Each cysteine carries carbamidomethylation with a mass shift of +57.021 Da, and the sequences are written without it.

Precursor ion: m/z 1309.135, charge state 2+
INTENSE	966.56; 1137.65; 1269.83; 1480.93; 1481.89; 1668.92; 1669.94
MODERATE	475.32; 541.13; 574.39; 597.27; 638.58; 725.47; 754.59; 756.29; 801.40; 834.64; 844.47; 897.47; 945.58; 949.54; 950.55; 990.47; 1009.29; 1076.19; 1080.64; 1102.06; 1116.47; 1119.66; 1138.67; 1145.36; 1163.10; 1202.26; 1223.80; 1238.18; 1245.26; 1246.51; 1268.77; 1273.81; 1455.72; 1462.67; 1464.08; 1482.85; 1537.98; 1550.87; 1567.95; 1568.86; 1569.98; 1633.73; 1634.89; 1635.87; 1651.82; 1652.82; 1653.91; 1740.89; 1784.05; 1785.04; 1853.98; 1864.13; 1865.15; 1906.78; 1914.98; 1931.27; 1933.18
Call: KSSGDVLFDTSPDTSNPDTFLVFK, high
Formula: C117H177N27O41 | Explained intensity: 52% | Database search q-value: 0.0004
Peak assignments: 754.59 [y6]; 966.56 [y8]; 1080.64 [y9]; 1268.77 [y11]; 1480.93 [y13]; 1567.95 [y14]; 1668.92 [y15]; 1784.05 [y16]; 1245.26 [y23++]; 475.32 [b5]; 574.39 [b6]; 834.64 [b8]; 949.54 [b9]; 1137.65 [b11]; 1651.82 [b16]; 1550.87 [y14-NH3]; 1119.66 [b11-H2O]; 1634.89 [b16-NH3]; 950.55 [b9 13C]; 1138.67 [b11 13C]; 1481.89 [y13 13C]; 1635.87 [b16-NH3 13C]; 1652.82 [b16 13C]; 1669.94 [y15 13C]; 1785.04 [y16 13C]

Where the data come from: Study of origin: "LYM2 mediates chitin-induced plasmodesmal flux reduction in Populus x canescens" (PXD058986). The biological source of the sample is Populus tremula x Populus alba. Experimental condition: strain: INRA 717-1B4; material: leaf; extract: chitin bead affinity pull-down, SDS-PAGE gel slice in-gel tryptic digest. Digest: trypsin. The data come from LTQ Orbitrap Velos. Fragments were measured at unit resolution, so match them within 0.5 m/z.